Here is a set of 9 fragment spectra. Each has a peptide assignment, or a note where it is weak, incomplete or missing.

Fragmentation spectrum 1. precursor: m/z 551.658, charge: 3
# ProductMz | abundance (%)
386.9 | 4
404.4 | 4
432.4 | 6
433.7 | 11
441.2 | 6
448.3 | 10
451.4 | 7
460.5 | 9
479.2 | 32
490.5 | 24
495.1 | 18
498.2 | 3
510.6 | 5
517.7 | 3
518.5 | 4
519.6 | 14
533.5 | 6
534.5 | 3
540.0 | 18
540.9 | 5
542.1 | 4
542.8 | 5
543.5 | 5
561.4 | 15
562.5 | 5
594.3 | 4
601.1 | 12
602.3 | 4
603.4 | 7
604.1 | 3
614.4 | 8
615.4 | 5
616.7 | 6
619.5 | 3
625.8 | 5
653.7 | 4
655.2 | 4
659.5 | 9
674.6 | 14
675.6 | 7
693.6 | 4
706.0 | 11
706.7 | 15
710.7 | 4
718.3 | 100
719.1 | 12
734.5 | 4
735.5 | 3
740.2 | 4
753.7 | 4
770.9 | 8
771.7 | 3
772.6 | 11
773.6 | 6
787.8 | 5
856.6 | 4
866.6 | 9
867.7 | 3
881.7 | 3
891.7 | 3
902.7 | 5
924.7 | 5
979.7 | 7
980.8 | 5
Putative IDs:
* IEGRPAELLILVDSK (confidence 85%)
Neutral mass: 1651.952 Da
Peak annotations: 490.5 -> b9++; 561.4 -> y5; 674.6 -> y6; 706.0 -> y13++; 433.7 -> b8++; 448.3 -> y4; 866.6 -> b8; 770.9 -> y14++; 979.7 -> b9; 675.6 -> y6 M+1; 980.8 -> b9 M+1; 543.5 -> y5-H2O; 562.5 -> y5 M+1; 867.7 -> b8 M+1

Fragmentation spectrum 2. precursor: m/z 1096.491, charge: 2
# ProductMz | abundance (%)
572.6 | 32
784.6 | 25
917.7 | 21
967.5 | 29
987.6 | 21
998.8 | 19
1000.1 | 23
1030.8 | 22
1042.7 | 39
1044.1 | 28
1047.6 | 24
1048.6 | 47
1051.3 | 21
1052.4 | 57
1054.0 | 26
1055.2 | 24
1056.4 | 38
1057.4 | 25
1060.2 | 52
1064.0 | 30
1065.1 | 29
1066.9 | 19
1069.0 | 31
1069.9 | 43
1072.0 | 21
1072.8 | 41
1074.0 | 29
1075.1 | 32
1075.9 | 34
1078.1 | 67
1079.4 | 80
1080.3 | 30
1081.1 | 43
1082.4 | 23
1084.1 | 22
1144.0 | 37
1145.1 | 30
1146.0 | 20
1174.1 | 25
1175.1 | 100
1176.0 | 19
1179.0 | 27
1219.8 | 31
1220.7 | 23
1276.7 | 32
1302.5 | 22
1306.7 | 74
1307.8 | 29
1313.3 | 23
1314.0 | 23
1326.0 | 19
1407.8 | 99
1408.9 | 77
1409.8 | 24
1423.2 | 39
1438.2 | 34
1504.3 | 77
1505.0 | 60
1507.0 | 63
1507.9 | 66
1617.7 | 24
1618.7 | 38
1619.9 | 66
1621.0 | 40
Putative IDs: unknown
Neutral mass: 2190.967 Da

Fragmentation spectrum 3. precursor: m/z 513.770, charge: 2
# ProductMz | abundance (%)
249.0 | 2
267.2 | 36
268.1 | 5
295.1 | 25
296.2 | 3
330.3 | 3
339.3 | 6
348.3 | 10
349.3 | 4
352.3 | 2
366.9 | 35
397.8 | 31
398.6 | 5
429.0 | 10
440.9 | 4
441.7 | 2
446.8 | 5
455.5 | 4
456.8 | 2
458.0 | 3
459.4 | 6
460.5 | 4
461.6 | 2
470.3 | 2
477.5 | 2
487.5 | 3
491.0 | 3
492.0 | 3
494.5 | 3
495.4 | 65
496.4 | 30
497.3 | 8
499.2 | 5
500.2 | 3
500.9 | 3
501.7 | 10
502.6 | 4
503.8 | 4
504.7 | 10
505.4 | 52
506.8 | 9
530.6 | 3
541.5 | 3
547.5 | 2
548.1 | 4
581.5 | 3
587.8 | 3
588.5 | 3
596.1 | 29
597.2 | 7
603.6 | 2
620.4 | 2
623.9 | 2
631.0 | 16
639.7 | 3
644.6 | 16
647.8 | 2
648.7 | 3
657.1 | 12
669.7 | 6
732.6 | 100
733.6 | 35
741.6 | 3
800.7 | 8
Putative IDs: unidentified
Neutral mass: 1025.525 Da

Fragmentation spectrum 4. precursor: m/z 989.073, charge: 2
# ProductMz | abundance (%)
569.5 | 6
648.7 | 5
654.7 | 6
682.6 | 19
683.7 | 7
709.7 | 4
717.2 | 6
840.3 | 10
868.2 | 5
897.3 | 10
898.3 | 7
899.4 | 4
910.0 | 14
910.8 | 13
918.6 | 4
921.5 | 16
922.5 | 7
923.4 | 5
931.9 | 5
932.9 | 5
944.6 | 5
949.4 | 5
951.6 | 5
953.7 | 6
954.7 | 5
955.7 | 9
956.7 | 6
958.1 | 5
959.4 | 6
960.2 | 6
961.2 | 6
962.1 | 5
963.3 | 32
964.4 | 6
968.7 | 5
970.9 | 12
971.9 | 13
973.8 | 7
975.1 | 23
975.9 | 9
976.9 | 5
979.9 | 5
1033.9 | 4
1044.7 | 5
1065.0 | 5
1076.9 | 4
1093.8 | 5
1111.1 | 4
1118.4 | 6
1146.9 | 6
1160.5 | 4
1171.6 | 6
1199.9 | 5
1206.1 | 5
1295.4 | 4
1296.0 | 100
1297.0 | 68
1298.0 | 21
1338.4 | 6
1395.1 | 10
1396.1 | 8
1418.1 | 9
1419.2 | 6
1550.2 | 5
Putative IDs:
* LEIGGLVPGPLSLSLQDLR (confidence 40%)
Neutral mass: 1976.131 Da
Peak annotations: 1296.0 -> y12; 1297.0 -> y12 M+1; 682.6 -> b7; 1395.1 -> y13; 1396.1 -> y13 M+1; 683.7 -> b7 M+1; 654.7 -> a7; 868.2 -> y17++; 931.9 -> y8; 648.7 -> y12++; 1044.7 -> y9

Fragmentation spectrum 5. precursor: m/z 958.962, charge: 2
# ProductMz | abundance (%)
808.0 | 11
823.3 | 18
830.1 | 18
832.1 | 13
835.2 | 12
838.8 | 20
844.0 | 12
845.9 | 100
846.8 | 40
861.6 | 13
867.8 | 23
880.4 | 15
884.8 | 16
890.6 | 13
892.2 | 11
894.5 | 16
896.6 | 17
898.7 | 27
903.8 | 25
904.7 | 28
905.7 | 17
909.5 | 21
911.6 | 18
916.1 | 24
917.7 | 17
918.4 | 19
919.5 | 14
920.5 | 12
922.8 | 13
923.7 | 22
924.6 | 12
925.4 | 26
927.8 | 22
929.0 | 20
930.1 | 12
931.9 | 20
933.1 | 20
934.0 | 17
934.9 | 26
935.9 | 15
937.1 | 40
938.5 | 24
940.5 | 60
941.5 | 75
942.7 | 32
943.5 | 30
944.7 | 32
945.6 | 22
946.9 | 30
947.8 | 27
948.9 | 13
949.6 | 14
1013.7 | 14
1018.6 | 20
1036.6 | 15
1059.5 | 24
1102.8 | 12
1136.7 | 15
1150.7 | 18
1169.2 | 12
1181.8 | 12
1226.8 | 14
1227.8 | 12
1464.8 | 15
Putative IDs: none found
Neutral mass: 1915.909 Da

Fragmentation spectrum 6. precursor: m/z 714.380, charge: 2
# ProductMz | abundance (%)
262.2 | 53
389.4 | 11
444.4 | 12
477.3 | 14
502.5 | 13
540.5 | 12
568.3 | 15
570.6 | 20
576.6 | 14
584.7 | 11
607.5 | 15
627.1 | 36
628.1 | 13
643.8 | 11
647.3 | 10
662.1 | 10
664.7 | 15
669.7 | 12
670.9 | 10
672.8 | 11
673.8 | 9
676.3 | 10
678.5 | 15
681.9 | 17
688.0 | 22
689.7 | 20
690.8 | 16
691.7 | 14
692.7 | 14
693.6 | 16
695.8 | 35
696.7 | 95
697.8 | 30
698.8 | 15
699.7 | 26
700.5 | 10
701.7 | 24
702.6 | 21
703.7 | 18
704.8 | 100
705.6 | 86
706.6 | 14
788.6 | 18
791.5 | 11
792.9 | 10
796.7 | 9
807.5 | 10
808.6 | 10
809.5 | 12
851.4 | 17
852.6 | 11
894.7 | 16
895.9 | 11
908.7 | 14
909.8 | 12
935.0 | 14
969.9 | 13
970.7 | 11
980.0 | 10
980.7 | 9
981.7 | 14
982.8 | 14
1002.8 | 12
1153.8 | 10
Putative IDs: no reliable match
Neutral mass: 1426.745 Da

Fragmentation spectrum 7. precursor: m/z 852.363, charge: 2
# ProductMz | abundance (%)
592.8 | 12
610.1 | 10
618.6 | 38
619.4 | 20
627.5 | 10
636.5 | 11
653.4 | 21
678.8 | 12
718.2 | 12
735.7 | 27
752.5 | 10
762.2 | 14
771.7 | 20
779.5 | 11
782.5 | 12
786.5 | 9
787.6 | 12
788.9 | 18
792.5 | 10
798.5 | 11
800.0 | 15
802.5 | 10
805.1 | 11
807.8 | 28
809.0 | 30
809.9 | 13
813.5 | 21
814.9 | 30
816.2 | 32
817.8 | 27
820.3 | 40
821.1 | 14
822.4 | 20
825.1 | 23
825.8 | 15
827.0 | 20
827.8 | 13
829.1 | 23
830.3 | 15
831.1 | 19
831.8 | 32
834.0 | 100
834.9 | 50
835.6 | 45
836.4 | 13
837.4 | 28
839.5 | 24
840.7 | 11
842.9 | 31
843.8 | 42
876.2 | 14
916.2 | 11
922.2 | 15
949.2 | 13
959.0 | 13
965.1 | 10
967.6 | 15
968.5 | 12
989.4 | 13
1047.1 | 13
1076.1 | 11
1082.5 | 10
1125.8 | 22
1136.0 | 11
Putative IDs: none found
Neutral mass: 1702.711 Da

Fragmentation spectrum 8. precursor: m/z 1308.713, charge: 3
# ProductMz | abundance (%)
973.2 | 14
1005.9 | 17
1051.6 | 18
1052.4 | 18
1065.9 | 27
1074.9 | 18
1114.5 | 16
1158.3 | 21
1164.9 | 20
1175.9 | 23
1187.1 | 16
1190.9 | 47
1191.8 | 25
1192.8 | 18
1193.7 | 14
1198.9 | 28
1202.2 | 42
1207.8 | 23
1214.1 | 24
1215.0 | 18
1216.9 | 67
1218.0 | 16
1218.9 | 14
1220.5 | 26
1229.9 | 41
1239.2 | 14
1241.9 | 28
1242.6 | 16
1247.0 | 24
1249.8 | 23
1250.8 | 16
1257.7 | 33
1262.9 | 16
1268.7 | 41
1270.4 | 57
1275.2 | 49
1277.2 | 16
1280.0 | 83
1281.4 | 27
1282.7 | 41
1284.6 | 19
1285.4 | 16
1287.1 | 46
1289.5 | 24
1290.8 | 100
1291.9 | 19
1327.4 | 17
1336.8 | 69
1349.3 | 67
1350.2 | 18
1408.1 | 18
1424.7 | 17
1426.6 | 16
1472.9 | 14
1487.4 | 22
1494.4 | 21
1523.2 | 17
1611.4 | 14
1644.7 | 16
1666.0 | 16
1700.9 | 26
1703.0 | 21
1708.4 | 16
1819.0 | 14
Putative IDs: no reliable match
Neutral mass: 3923.117 Da

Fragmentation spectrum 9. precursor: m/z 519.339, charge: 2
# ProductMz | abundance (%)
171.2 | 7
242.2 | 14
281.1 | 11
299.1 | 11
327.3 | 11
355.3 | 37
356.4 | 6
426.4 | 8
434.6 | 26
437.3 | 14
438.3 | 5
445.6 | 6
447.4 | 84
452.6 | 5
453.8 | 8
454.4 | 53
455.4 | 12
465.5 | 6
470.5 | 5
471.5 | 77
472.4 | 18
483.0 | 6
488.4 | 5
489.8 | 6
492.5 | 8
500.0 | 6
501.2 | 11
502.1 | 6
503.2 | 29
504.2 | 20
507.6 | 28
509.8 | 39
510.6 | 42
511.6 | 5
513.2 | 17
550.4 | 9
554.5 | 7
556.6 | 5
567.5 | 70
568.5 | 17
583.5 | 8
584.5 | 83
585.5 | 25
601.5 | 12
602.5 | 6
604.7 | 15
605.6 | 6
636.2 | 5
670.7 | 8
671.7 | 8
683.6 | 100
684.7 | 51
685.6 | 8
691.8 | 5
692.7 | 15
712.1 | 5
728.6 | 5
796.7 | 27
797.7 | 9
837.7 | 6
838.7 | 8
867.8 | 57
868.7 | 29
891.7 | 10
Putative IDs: no peptide assigned
Neutral mass: 1036.663 Da

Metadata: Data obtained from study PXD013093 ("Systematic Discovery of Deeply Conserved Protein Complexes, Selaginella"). The sample analysed here came from Selaginella moellendorffii. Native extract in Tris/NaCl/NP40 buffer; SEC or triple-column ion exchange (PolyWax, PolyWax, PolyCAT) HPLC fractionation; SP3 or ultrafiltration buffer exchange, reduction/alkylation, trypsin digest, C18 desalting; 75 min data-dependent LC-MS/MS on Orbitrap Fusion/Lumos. Proteolysis: trypsin. Run on Orbitrap Fusion Lumos. Expect fragment mass errors of up to 0.5 m/z.